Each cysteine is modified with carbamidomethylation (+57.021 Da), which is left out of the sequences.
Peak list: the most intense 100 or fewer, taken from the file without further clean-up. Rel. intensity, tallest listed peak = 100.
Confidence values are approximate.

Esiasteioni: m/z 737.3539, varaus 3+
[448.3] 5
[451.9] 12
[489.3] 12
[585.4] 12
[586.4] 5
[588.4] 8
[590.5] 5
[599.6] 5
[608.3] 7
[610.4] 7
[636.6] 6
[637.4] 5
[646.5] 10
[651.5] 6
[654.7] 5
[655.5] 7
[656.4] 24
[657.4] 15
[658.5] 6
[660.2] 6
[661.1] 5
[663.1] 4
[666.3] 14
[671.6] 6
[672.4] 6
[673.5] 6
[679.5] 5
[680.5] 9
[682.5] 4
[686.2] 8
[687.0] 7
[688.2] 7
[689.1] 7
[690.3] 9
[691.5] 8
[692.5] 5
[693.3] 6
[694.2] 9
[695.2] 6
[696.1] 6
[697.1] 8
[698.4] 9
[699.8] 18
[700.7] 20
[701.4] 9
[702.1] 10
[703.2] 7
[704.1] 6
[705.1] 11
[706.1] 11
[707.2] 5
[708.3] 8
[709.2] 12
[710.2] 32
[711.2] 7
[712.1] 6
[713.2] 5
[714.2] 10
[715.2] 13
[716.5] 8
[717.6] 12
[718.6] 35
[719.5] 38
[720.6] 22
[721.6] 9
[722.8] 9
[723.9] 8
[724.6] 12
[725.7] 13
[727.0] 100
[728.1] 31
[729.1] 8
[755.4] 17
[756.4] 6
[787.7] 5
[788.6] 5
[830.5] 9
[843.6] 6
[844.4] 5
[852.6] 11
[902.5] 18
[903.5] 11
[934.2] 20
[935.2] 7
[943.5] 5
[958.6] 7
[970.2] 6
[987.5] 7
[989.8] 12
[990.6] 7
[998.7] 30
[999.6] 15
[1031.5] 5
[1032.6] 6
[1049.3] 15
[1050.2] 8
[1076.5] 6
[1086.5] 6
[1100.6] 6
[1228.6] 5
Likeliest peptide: ITEYEKDENGEFVAHTSLK
ID confidence: 99%
PTMs: none | Elemental formula: C97H148N24O35 | Theoretical neutral mass: 2209.0539 Da | Mass error: -6.3 ppm | Bond coverage: 10 of 18 | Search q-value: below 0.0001 | Order not shown by the fragments: E5-G10, T16-K19
Matched peaks: {"448.3": "y4", "451.9": "y8(2+)", "489.3": "b4-H2O", "585.4": "y5", "586.4": "y5 isotope", "656.4": "y6", "666.3": "y12(2+) or y17(3+)", "719.5": "b12-H2O(2+)", "755.4": "y7", "756.4": "y7 isotope", "852.6": "y15(2+)", "902.5": "y8", "903.5": "y8 isotope", "934.2": "y16(2+)", "998.7": "y17(2+)", "1031.5": "y9", "1049.3": "y18(2+)"}

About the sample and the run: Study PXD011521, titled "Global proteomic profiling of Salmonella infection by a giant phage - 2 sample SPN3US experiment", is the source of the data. Protein digestion was performed with trypsin. Spectra from LTQ Orbitrap Velos. MS2 resolution: low (0.5 m/z tolerance).